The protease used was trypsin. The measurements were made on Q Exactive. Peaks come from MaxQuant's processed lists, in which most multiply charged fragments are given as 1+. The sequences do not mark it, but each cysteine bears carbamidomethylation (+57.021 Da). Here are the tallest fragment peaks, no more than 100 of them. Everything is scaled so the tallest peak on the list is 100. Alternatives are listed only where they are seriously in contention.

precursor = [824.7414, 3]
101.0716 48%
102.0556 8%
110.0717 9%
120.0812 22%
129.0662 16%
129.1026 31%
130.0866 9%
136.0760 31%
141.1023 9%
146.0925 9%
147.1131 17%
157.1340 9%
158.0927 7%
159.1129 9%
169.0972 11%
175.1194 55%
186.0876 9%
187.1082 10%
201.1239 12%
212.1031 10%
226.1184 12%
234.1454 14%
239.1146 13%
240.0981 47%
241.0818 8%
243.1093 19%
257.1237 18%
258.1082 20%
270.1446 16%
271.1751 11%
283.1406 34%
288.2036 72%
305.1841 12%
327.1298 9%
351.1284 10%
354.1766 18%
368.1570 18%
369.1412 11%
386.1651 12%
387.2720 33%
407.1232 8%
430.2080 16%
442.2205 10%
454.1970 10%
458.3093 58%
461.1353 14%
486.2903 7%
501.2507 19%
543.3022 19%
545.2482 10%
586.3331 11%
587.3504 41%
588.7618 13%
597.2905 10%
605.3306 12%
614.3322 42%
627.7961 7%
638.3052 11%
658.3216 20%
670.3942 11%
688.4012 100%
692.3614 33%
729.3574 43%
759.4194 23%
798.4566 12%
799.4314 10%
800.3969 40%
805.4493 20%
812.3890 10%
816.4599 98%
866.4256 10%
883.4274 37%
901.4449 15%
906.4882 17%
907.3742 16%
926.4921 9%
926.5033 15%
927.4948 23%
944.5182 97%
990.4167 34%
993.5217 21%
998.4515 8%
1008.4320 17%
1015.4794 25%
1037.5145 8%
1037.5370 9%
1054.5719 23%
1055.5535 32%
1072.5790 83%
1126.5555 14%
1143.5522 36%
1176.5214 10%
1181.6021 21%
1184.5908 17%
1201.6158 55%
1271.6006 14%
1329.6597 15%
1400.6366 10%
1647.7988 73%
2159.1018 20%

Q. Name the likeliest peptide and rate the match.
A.
1. APGQFIDATNQQEQQQTEAVLR 95%

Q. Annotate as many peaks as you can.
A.
ion	m/z
imm(Q)	101.07
imm(E)	102.06
imm(F)	120.08
a(2)	141.10
y(1)-NH3	158.09
b(2)	169.10
y(1)	175.12
int GQ	186.09
b(3)	226.12
int QE-H2O	240.10
int NQ	243.11
int QQ	257.12
int QE	258.11
y(2)-NH3	271.18
int PGQ	283.14
y(2)	288.20
b(4)	354.18
int QQE-H2O	368.16
int QQE	386.17
y(3)	387.27
int PGQF	430.21
y(4)	458.31
b(5)	501.25
a(6)	586.33
y(5)	587.35
b(6)	614.33
int PGQFID	658.32
y(6)-H2O	670.39
y(6)	688.40
b(7)	729.36
y(7)-H2O	798.46
y(7)-NH3	799.43
b(8)	800.40
y(7)	816.46
b(9)-H2O	883.43
b(9)	901.44
y(8)-H2O	926.50
y(8)-NH3	927.49
y(8)	944.52
b(10)-NH3	998.45
b(10)	1015.48
y(9)-H2O	1054.57
y(9)-NH3	1055.55
y(9)	1072.58
b(11)	1143.55
y(10)-NH3	1184.59
y(10)	1201.62
b(12)	1271.60
y(11)	1329.66
b(13)	1400.64

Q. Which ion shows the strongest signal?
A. The peak at m/z 688.4012 belongs to y(6), i.e. the last 6 residues (TEAVLR), charge 1+.